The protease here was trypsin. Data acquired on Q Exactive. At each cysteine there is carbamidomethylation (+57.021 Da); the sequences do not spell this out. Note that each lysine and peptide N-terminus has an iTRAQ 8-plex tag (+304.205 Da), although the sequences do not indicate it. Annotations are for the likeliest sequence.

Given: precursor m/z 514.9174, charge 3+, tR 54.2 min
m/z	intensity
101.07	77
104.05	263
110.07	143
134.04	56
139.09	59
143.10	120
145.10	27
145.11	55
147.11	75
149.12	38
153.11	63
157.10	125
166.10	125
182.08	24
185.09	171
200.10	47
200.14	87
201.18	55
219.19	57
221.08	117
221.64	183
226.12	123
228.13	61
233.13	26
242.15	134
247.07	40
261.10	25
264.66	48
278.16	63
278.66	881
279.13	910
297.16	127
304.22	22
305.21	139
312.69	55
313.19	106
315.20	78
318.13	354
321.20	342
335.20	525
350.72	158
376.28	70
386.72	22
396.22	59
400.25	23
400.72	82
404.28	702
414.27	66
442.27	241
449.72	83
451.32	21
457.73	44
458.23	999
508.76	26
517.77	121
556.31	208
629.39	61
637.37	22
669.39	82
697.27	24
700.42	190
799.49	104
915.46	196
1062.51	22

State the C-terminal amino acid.
Y (tyrosine).

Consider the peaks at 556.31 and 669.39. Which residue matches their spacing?
They sit 113.08 apart, and that matches leucine or isoleucine (L/I) (residue mass 113.08).

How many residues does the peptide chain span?
10 amino acid residues.

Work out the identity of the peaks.
mz,ion
182.08,y1
279.13,y2
442.27,b1
221.64,b1^2+
556.31,b2
278.66,b2^2+
669.39,b3
335.20,b3^2+
400.72,b4^2+
915.46,b5
458.23,b5^2+
449.72,b5-17^2+
414.27,a1
200.14,int. NI-28
228.13,int. NI
247.07,int. MD
104.05,imm M
110.07,imm H
305.21,tag ion

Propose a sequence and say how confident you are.
HNIMDFAMPY - 99%

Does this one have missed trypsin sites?
No.

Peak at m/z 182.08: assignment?
The signal at m/z 182.08 is annotated y1: the last residue (Y), charge 1+.

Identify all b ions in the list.
b1, b2, b3, b4 and b5.

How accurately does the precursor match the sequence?
Taking 514.9177 as the calculated m/z, the error equals -0.6 ppm.